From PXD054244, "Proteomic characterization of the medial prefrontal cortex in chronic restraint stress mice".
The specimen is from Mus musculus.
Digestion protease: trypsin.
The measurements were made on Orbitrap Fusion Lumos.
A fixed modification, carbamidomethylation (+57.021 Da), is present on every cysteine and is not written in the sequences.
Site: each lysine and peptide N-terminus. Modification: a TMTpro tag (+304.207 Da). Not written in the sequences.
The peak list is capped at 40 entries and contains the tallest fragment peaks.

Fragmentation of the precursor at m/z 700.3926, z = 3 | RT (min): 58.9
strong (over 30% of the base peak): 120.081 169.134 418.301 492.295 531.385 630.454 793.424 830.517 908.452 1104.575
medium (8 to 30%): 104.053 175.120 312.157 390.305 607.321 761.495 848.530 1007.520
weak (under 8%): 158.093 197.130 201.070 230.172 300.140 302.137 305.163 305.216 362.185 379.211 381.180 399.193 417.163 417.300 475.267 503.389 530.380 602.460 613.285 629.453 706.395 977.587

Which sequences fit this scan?
- IIVMSFPVDSVDIGFR (0.99)

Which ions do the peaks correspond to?
y_1	175.120
y_3	379.211
y_4	492.295
y_5	607.321
y_6	706.395
y_7	793.424
y_8	908.452
y_9	1007.520
y_10	1104.575
b_1	418.301
b_2	531.385
b_3	630.454
b_4	761.495
b_5	848.530
y_1-NH3	158.093
y_2-NH3	305.163
y_3-NH3	362.185
y_4-NH3	475.267
b_5-H2O	830.517
b_6-H2O	977.587
a_1	390.305
a_2	503.389
a_3	602.460
internal PV-CO	169.134
internal PV	197.130
internal VDS	302.137
internal PVD	312.157
internal DSVD	417.163
internal PVDSVD	613.285
imm(M)	104.053
imm(F)	120.081
tag ion	305.216

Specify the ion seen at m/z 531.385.
The m/z 531.385 peak is b_2, meaning the first 2 residues (II), charge 1+.